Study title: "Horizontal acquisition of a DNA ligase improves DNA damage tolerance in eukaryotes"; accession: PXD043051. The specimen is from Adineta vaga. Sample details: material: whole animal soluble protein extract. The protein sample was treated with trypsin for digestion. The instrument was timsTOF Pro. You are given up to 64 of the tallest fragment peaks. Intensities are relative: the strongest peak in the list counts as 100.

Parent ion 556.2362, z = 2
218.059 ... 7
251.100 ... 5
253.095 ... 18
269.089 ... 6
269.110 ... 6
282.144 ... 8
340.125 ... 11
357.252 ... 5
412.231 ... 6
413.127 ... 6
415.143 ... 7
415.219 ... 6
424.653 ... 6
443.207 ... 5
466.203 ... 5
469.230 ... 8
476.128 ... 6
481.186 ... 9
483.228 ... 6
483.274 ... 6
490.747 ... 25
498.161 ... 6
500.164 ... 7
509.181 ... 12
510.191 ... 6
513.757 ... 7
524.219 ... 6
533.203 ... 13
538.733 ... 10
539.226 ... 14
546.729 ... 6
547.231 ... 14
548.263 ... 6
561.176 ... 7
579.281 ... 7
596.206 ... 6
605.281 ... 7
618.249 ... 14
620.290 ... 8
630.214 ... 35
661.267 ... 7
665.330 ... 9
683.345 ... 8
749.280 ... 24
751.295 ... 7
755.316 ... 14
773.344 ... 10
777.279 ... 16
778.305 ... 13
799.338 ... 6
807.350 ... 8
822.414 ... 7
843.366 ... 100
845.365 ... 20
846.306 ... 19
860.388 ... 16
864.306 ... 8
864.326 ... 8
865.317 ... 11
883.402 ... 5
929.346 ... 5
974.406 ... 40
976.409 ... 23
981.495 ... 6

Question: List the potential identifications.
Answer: HMC(cam)SNFSTK, 0.99

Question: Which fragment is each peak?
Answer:
mz,ion
843.366,y(7)
974.406,y(8)
630.214,b(5)
846.306,b(7)-18
777.279,b(6)
547.231,precursor-18^2+
509.181,internal C(cam)SNF
665.330,y(6)-18
683.345,y(6)
864.306,b(7)
579.281,y(5)-17
498.161,b(4)-18
269.110,b(2)
251.100,b(2)-18

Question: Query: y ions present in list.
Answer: y6, y7 and y8.

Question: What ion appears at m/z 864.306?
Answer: The peak at m/z 864.306 is the ion b(7), which here means the first 7 residues (HMCSNFS), charge 1+.